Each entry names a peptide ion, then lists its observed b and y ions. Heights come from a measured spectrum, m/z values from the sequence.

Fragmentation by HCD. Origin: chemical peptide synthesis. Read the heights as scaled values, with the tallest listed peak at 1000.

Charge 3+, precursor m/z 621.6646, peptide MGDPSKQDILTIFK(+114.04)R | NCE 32
175.119,120 "y1"
189.069,60 "b2"
282.666,10 "y3^2"
304.096,150 "b3"
339.208,40 "y4^2"
389.732,10 "y5^2"
417.257,120 "y2"
430.184,170 "b8^2"
446.274,30 "y6^2"
486.726,50 "b9^2"
488.181,10 "b5"
543.268,10 "b10^2"
564.325,720 "y3"
593.792,40 "b11^2"
616.276,30 "b6"
677.409,440 "y4"
688.406,20 "y10^2"
731.922,10 "y11^2"
744.334,50 "b7"
778.457,1000 "y5"
780.449,190 "y12^2"
837.962,20 "y13^2"
859.361,480 "b8"
866.473,80 "y14^2"
891.541,370 "y6"
972.445,360 "b9"
1004.625,30 "y7"
1085.530,60 "b10"
1119.652,50 "y8"
1186.577,30 "b11"
1247.711,50 "y9"

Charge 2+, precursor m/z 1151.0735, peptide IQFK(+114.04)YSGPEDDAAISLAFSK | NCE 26
234.145,110 "y2"
242.150,430 "b2"
381.213,420 "y3"
389.218,180 "b3"
452.250,470 "y4"
565.334,210 "y5"
631.356,460 "b4"
640.301,140 "b10^2"
652.366,700 "y6"
765.451,210 "y7"
794.420,540 "b5"
881.452,370 "b6"
907.525,160 "y9"
938.473,130 "b7"
956.968,420 "y17^2"
1022.552,210 "y10"
1030.502,930 "y18^2"
1094.531,430 "y19^2"
1363.674,390 "y13"
1420.695,850 "y14"
1507.728,1000 "y15"
1670.791,590 "y16"

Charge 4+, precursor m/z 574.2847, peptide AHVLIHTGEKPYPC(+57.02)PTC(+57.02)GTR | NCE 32
175.119,30 "y1"
209.103,600 "b2"
308.172,200 "b3"
333.188,50 "y3"
336.203,90 "b6^2"
346.163,140 "y6^2"
386.727,30 "b7^2"
395.224,20 "b11^3"
421.256,130 "b4"
426.179,20 "y7^2"
449.579,30 "b12^3"
474.705,180 "y8^2"
479.759,20 "b9^2"
481.930,70 "b13^3"
493.219,160 "y4"
534.340,130 "b5"
535.273,70 "b14^3"
543.806,20 "b10^2"
587.600,80 "y15^3"
592.333,20 "b11^2"
594.266,140 "y5"
601.307,10 "b16^3"
604.763,10 "y10^2"
625.294,20 "y16^3"
662.989,20 "y17^3"
668.810,20 "y11^2"
671.399,30 "b6"
673.864,50 "b12^2"
691.319,1000 "y6"
696.012,80 "y18^3"
761.842,80 "y13^2"
812.366,140 "y14^2"
851.350,110 "y7"
880.896,40 "y15^2"
901.456,10 "b16^2"
937.438,10 "y16^2"
948.403,260 "y8"
958.510,20 "b9"
1111.466,10 "y9"
1208.519,100 "y10"

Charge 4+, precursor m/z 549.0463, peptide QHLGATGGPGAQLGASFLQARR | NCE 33
175.119,110 "y1"
215.138,50 "y5^3"
266.125,70 "b2"
333.172,30 "b7^2"
361.683,30 "b8^2"
379.209,80 "b3"
395.738,20 "y6^2"
416.239,10 "y11^3"
436.230,30 "b4"
438.720,110 "b10^2"
439.254,40 "y7^2"
474.238,60 "b11^2"
474.772,80 "y8^2"
491.276,590 "y14^3"
503.283,1000 "y9^2"
507.267,50 "b5"
510.283,20 "y15^3"
538.268,30 "b12^2"
559.825,850 "y10^2"
608.315,40 "b6"
623.854,670 "y11^2"
659.373,390 "y12^2"
665.337,50 "b7"
687.884,940 "y13^2"
722.358,360 "b8"
736.410,430 "y14^2"
764.921,80 "y15^2"
793.432,110 "y16^2"
819.411,10 "b9"
843.955,20 "y17^2"
876.432,70 "b10"
947.469,70 "b11"
1005.559,30 "y9"
1075.528,30 "b12"

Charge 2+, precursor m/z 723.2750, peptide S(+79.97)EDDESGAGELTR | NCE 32
175.119,100 "y1"
276.167,110 "y2"
297.048,10 "b2"
389.251,170 "y3"
518.293,60 "y4"
527.102,20 "b4"
575.315,430 "y5"
646.352,190 "y6"
703.373,670 "y7"
790.405,1000 "y8"
919.448,320 "y9"
1034.475,470 "y10"
1149.502,230 "y11"

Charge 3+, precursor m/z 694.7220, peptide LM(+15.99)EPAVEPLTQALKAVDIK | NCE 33
147.113,371 "y1"
260.197,845 "y2"
261.127,1000 "b2"
375.224,155 "y3"
390.169,443 "b3"
474.292,82 "y4"
543.830,72 "y10^2"
545.329,155 "y5"
648.898,536 "y12^2"
657.328,103 "b6"
673.424,144 "y6"
713.419,217 "y13^2"
762.953,124 "y14^2"
786.370,103 "b7"
786.508,103 "y7"
798.472,113 "y15^2"
846.998,670 "y16^2"
857.545,144 "y8"
911.520,113 "y17^2"
985.604,103 "y9"
1086.652,196 "y10"
1296.789,660 "y12"
1425.831,144 "y13"

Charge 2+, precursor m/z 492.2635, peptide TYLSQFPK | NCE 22
244.166,50 "y2"
265.118,440 "b2"
360.208,30 "y6^2"
378.202,60 "b3"
391.234,30 "y3"
441.740,40 "y7^2"
465.234,10 "b4"
519.293,20 "y4"
606.325,310 "y5"
719.409,1000 "y6"
882.472,50 "y7"

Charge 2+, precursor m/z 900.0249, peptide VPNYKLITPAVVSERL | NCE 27
197.128,130 "b2"
288.203,70 "y2"
311.171,220 "b3"
474.235,330 "b4"
504.278,100 "y4"
602.330,450 "b5"
603.346,160 "y5"
663.411,120 "y12^2"
702.414,30 "y6"
715.414,540 "b6"
744.943,160 "y13^2"
801.964,200 "y14^2"
828.498,400 "b7"
834.478,60 "b15^2"
850.491,900 "y15^2"
870.504,860 "y8"
929.545,290 "b8"
971.552,1000 "y9"
1084.636,980 "y10"
1196.704,50 "b11"
1197.720,990 "y11"
1295.772,30 "b12"
1325.815,340 "y12"
1488.878,90 "y13"
1602.921,110 "y14"

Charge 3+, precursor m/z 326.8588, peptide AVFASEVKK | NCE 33
147.113,440 "y1"
171.113,300 "b2"
187.642,20 "y3^2"
275.208,1000 "y2"
295.679,90 "y5^2"
331.198,30 "y6^2"
374.276,500 "y3"
503.319,140 "y4"
590.351,960 "y5"
661.388,810 "y6"
808.456,40 "y7"